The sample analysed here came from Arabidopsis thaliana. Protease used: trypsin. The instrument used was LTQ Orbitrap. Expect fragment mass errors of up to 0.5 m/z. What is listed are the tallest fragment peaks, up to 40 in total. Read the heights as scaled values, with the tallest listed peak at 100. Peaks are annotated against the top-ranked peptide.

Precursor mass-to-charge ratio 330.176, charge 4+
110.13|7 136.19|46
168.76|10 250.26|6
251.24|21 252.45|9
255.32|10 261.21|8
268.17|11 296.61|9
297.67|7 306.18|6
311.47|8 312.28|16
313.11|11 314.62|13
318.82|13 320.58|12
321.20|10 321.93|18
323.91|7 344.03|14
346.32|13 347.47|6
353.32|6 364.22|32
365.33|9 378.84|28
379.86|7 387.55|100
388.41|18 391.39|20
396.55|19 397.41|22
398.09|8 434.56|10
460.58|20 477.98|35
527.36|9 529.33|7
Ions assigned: {"261.21": "y2", "398.09": "y3", "477.98": "y7++", "251.24": "b2", "364.22": "b3", "527.36": "b4", "529.33": "b8++", "346.32": "b3-H2O", "396.55": "y6++ or b6++", "136.19": "imm. Y", "365.33": "b3 iso1"}
Shortlist: {"HLIYQHQHNK": "99%"}
Elemental formula: C59H88N20O15
Theoretical neutral mass: 1316.6738 Da
Intensity explained: 32%
Cleavages seen: 5 of 9
From protein: Proteasome subunit beta type-1 (PBF1, P42742)
Position in protein: 78-87
Species: Arabidopsis thaliana
Measured neutral mass: 1316.675 Da